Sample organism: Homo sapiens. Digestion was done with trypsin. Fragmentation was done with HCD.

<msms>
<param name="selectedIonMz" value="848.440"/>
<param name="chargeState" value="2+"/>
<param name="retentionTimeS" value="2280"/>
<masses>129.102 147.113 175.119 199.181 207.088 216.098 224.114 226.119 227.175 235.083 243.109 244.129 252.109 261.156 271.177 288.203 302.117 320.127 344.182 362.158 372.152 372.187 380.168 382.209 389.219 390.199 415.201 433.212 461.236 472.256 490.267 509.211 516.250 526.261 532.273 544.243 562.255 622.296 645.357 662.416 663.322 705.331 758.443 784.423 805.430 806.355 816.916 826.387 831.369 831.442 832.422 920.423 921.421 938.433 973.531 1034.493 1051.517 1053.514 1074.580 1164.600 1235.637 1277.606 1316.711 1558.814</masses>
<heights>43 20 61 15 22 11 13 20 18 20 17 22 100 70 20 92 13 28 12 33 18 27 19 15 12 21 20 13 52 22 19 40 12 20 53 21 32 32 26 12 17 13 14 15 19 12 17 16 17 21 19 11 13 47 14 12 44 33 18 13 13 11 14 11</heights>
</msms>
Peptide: HNQELTSQLLAAENK
Estimated confidence: 0.99
Runners-up: nothing close
Elemental formula: C71H118N22O26
Theoretical neutral mass: 1694.8588 Da
Cleavages seen: 13 of 14
Protein: Centrosomal protein of 57 kDa (CEP57, Q86XR8)
Protein's organism: Homo sapiens
Neutral mass: 1694.865 Da
Stretches of unproven order: S7-Q8
Peak labels: y1 (147.113), y2 (261.156), y3 (390.199), y4 (461.236), y5 (532.273), y6 (645.357), y7 (758.443), y9 (973.531), y10 (1074.580), y12 (1316.711), y14 (1558.814), b2 (252.109), b3 (380.168), b4 (509.211), b5 (622.296), b8 (938.433), b9 (1051.517), b9++ (526.261), b10 (1164.600), b11 (1235.637), y1-H2O (129.102), y2-NH3 (244.129), y3-H2O (372.187), b2-NH3 (235.083), b3-H2O (362.158), b6-H2O (705.331), b8-H2O (920.423), b9-NH3 (1034.493), a2 (224.114), internal LL-CO (199.181), internal SQ (216.098), internal LL (227.175), internal NQ (243.109), internal ELT (344.182), internal NQE (372.152), b8-H2O isotope (921.421)